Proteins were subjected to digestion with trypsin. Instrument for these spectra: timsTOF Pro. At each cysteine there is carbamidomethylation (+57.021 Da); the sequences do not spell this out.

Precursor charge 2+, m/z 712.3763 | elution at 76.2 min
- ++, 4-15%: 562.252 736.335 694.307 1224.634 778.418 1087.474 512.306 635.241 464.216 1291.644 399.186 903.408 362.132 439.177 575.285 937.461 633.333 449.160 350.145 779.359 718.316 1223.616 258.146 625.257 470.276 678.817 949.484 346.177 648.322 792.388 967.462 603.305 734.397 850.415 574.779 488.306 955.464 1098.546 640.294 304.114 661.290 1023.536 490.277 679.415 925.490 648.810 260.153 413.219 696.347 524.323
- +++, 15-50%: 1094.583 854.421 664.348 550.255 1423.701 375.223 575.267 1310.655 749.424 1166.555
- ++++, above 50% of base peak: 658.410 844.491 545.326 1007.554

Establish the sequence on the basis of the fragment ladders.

For precursor m/z 712.3763 and charge 2+: neutral mass 1422.738 Da.

y fragments, read from the C-terminus, starting with one water and one proton (19.018):
y? 375.223: +356.205 = a stretch that the mass alone does not identify
y? 488.306: +113.083 = L/I
y? 545.326: +57.020 = G
y? 658.410: +113.084 = L/I
y? 844.491: +186.081 = W
y? 1007.554: +163.063 = Y
y? 1094.583: +87.029 = S
y? 1223.616: +129.033 = E
y? 1310.655: +87.039 = S
MH+ minus the last y ion: 113.09 = L/I

What the steps support is LSESYWLGL[gap 356.205]; they leave the rest open. Leu and Ile weigh the same, so both are written L.

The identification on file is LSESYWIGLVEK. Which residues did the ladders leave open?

356.205 Da is VEK, whose residues add up to 356.206.
Total: 1422.739 Da calculated, 1422.738 Da from the precursor.

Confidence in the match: confident
Identified fragments: {"258.146": "y2-H2O", "304.114": "internal SES", "350.145": "internal YW", "375.223": "y3", "399.186": "b4-H2O", "470.276": "internal WIGL", "488.306": "y4", "545.326": "y5", "562.252": "b5-H2O", "603.305": "y10-H2O++", "658.410": "y6", "844.491": "y7", "1007.554": "y8", "1094.583": "y9", "1223.616": "y10", "1310.655": "y11"}